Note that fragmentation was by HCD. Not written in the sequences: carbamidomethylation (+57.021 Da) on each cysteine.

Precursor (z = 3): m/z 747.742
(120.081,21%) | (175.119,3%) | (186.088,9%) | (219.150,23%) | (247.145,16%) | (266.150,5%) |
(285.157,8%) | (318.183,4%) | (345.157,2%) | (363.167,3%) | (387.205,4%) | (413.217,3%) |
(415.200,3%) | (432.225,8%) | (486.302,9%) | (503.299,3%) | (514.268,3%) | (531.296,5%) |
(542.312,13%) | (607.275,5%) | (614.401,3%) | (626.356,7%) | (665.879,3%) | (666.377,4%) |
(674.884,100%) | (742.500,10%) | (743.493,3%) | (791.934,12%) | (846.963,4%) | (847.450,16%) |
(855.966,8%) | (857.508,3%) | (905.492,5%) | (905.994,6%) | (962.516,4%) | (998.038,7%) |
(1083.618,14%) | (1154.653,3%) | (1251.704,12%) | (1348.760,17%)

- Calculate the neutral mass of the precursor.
  Result 2240.204 Da; calc: (m/z − 1.00728) × 3.

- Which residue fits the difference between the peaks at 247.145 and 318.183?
  The separation is 71.038, consistent with alanine (A) at residue mass 71.037.

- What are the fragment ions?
  immonium F	120.081
y1	175.119
AN internal	186.088
a2	219.150
b2	247.145
PPA internal	266.150
VAN internal	285.157
b3	318.183
QSF-18 internal	345.157
QSF internal	363.167
ANVQ internal	413.217
b4-17	415.200
b4	432.225
y4	486.302
a5	503.299
b5-17	514.268
b5	531.296
y9^2	542.312
PPAPED internal	607.275
y5	614.401
y11^2	626.356
y12-18^2	665.879
y12-17^2	666.377
y12^2	674.884
y6	742.500
y14^2	791.934
y15-18^2	846.963
y15-17^2	847.450
y15^2	855.966
y16^2	905.492
y16^2+i	905.994
y17^2	962.516
y18^2	998.038
y9	1083.618
y10	1154.653
y11	1251.704
y12	1348.760

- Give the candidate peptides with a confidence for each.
  FVANVQSFPPAPEDKKPLTR
How sure: 99%

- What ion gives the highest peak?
  Peak at m/z 674.884, assigned y12^2: the last 12 residues (PPAPEDKKPLTR), charge 2+.

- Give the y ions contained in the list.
  y1, y4, y5, y6, y9, y10, y11, y12, y14, y15, y16, y17 and y18.